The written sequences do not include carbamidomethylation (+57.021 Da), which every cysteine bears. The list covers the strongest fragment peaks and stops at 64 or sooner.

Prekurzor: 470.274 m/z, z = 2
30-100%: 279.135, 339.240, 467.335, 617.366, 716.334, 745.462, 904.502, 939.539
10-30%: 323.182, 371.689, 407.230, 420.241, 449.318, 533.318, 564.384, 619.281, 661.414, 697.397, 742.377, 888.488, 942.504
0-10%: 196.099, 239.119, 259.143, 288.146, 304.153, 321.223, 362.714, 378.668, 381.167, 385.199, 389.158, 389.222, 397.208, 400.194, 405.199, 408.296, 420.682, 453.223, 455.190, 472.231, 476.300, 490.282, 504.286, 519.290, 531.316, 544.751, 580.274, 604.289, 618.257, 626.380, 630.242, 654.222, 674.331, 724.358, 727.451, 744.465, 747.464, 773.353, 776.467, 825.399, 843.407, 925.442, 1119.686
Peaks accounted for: y(2)+ +PY 279.135; y(3)+ +K 407.230; y(5)+ +PI 617.366; y(6)+ +K 745.462; b(3)+ +GHK 323.182; b(4)+ +P 420.241; b(5)+ +I 533.318; b(6)+ +K 661.414; y(3)-H2O+ 389.222; precursor+ 939.539; internal KPI 339.240; internal KPIK 467.335; internal HKPI 476.300
Suggested sequence: GHKPIKPY, probability 95%
Mods: none | Explained intensity: 54% | Bond coverage: 5 of 7 | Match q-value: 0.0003 | Protein match: Peroxidase (Fjoh_5017, A5F9U9) | Species: Flavobacterium johnsoniae | Measured neutral mass: 938.533 Da | Peptide ends: one end was not made by the enzyme

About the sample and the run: Sample species: Flavobacterium johnsoniae. The protein sample was treated with trypsin for digestion. The spectra were recorded on timsTOF Pro.